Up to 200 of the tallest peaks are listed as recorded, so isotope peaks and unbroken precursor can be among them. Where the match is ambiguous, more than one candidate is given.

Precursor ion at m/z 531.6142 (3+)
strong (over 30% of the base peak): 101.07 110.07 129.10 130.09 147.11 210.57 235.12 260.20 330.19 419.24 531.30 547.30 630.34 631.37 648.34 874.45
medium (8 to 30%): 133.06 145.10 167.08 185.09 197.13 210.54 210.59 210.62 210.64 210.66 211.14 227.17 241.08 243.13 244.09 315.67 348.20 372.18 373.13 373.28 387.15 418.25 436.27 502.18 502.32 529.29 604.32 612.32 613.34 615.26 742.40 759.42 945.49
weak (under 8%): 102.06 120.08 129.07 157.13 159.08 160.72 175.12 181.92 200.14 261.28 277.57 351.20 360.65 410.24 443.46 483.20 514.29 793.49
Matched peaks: 101.07: Imm-Q, 102.06: Imm-E, 110.07: Imm-H, 129.10: y1-H2O, 130.09: y1-NH3, 147.11: y1, 211.14: int PL, 227.17: int LI, 235.12: b2, 243.13: int EL, 244.09: int DQ, 260.20: y2, 315.67: b6-H2O^2, 330.19: b3-H2O, 348.20: b3, 351.20: b7-H2O^2, 372.18: int EEL, 373.28: y3, 387.15: int QEE, 419.24: b4, 502.18: int DQEE, 502.32: y4, 529.29: b5-H2O, 547.30: b5, 630.34: b6-H2O, 631.37: y5, 648.34: b6, 742.40: y6-NH3, 759.42: y6, 874.45: y7, 945.49: y8
Proposed peptide: HPLAQTADQEELIK
Confidence in the match: very strong
Molecular formula: C69H113N19O24
Theoretical neutral mass: 1591.8206 Da
Error: +0.1 ppm
Backbone bonds with an ion: 12 of 13
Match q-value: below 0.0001
Source protein: Asparagine synthetase [glutamine-hydrolyzing] 1 (asnB, P54420)
Taxon: Bacillus subtilis
Observed mass: 1591.821 Da
Residues whose order the peaks leave open: H1-P2

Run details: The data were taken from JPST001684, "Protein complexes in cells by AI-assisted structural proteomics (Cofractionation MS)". Organism of origin: Bacillus subtilis subsp. subtilis str. 168. The sample: strain: 168. The digestion used trypsin. Data acquired on Q Exactive.